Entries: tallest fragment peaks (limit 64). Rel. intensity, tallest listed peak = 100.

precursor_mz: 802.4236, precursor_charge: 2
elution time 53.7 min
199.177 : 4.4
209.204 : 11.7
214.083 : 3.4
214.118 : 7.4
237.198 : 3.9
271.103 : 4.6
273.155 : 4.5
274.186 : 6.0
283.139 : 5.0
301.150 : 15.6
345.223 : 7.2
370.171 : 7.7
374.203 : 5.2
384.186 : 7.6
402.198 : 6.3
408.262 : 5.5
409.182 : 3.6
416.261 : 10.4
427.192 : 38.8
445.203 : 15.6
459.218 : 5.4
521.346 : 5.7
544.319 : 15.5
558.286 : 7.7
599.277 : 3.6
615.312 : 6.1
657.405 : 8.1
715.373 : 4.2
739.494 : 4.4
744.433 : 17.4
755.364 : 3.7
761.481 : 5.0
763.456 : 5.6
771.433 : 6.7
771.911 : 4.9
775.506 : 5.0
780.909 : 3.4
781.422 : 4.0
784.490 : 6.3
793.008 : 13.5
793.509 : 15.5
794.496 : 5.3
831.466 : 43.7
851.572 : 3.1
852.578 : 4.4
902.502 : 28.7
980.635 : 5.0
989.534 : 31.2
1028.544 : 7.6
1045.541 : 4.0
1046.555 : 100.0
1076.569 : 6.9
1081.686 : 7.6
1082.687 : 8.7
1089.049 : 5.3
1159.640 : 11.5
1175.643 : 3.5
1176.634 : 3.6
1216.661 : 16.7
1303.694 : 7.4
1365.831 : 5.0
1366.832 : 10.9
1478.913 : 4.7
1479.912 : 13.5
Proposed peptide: (carb)-LGSSGLGSASSIQAAVR (confidence 99%)
Chemical formula: C65H114N22O25; Precursor mass error: +0.1 ppm; Intensity explained: 64%; Cleavages seen: 14 of 16; Organism: Homo sapiens; Measured neutral mass: 1602.833 Da; Order not fixed by the main ion series: L1-G2, V16-R17
Peak labels: 214.118 b2+, 273.155 a3+, 274.186 y2+, 283.139 b3-H2O+, 301.150 b3+, 345.223 y3+, 370.171 b4-H2O+, 416.261 y4+, 427.192 b5-H2O+, 445.203 b5+, 544.319 y5+, 558.286 b6+, 615.312 b7+, 657.405 y6+, 715.373 y16-H2O++, 744.433 y7+, 755.364 b9-H2O+, 831.466 y8+, 902.502 y9+, 989.534 y10+, 1028.544 y11-H2O+, 1046.555 y11+, 1159.640 y12+, 1216.661 y13+, 1303.694 y14+

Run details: The sample is from Homo sapiens. Sample conditions: strain: BT-474; material: cultured breast cancer cells; extract: full proteome, hydrophilic strong anion exchange fractionation; fraction: 1. Digestion protease: trypsin. For these spectra the fragmentation method was HCD.